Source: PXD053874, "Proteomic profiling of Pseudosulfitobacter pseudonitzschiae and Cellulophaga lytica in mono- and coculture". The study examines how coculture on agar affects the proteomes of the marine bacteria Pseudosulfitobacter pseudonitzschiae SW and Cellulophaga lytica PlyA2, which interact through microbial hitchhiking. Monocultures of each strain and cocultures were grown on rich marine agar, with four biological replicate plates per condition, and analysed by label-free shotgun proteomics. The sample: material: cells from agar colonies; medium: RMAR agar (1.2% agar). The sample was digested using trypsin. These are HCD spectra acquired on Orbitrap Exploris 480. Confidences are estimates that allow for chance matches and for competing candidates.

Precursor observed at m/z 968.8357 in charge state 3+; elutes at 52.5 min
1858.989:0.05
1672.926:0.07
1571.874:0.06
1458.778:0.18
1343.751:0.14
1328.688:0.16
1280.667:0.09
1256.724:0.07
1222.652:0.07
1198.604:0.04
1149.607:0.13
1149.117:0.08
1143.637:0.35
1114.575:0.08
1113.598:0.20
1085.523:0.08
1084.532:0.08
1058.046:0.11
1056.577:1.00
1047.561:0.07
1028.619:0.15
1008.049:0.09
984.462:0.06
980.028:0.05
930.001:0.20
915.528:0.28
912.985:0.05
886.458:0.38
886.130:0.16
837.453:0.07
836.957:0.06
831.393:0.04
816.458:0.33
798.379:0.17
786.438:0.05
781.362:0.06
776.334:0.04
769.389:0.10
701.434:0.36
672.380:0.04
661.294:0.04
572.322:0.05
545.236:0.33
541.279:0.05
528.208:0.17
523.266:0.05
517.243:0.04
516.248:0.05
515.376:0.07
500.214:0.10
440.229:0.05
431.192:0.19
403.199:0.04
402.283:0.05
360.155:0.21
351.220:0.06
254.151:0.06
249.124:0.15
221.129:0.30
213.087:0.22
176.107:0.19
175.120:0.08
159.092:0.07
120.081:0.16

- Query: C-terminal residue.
  R, arginine.

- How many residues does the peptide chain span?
  26 residues in total.

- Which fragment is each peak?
  1056.577: y19++
886.458: y24+++ iso1
701.434: y6
1143.637: y10
545.236: int(PDFAN)
816.458: y7
221.129: a2
915.528: y8
213.087: int(PD)
360.155: int(PDF)
1113.598: y20++
930.001: y16++
431.192: int(PDFA)
1458.778: y13
886.130: y24+++
1328.688: y24++
120.081: imm F
1028.619: y9
249.124: b2
1343.751: y12
1008.049: y18++
175.120: y1
1149.117: y21++
1672.926: y15
159.092: imm W
515.376: y4
1047.561: y19-H2O++
1256.724: y11
1222.652: y22++
837.453: y15++ iso1
1571.874: y14
254.151: int(PGV)
351.220: y6++
836.957: y15++
402.283: y3
572.322: y10++
516.248: int(WTID)
1858.989: y16
541.279: int(PGVWT)
786.438: y14++
440.229: int(PGVW)
661.294: b6-H2O
776.334: b7-NH3
672.380: y12++

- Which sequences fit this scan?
  FTPDFANPGVWTIDSIDLVDGEIKVR
Conf.: 0.99
Alternative assignments: none